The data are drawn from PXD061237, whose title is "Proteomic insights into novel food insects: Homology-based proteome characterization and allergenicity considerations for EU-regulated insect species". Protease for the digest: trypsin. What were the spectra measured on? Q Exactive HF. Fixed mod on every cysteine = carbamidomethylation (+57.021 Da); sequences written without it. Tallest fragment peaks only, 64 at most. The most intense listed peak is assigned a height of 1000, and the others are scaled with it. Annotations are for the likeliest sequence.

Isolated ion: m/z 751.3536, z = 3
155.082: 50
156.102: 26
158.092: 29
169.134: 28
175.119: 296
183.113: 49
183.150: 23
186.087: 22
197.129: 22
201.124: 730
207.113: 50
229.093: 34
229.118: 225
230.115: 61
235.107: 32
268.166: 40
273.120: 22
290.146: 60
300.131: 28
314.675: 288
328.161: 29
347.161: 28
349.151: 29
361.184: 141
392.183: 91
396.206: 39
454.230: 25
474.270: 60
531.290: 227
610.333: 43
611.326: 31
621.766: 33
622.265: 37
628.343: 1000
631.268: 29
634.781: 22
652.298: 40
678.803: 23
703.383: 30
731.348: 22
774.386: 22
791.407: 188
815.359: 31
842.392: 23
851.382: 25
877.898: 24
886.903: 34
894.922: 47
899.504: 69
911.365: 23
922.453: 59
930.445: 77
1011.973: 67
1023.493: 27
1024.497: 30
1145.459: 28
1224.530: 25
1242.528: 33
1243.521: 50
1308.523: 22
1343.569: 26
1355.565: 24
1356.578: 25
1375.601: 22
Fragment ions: -
Assignment: no confident match